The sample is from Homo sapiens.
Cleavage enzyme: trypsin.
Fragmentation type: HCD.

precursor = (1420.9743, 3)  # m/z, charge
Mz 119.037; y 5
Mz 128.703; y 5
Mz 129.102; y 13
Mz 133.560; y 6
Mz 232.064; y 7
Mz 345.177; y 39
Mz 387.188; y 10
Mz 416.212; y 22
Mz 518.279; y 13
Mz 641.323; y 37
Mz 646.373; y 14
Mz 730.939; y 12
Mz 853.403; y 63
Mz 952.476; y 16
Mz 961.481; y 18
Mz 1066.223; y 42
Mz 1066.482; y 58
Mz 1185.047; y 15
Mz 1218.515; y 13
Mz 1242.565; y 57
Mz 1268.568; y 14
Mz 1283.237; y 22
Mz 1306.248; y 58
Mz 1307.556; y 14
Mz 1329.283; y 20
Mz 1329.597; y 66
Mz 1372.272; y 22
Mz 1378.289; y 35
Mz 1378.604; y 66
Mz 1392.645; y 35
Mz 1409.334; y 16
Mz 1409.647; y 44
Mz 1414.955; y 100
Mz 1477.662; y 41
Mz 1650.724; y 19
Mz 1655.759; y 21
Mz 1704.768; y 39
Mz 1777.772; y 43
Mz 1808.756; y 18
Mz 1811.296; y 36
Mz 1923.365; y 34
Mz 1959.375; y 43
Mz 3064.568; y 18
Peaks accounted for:
- 518.28: y4
- 646.37: y5 +K
- 961.48: y8 +GEE
- 1477.66: y12
- 1777.77: y15 +KGD
- 1268.57: y21++
- 1704.77: y28++
- 1923.37: y32++
- 1306.25: y33+++ +A
- 345.18: b3 +KTD
- 416.21: b4 +A
- 641.32: b6 +PQ
- 853.40: b8 +PD
- 952.48: b9 +V
- 1185.05: b20++
- 1242.57: b21++ +D
- 1392.65: b24++ +KGD
- 1650.72: b28++
- 129.10: y1-H2O
- 387.19: y3-H2O
- 1066.48: y18-H2O++
- 1414.96: prec-H2O+++
Proposed peptide: KTDAPQPDVKEEEEEKEEEKDKGDEEEEGEEKLEEK (90%)
Precursor error: -1.8 ppm; Intensity explained: 59%; Bonds covered: 12 of 35; Protein: Calnexin (CANX, P27824); Organism: Homo sapiens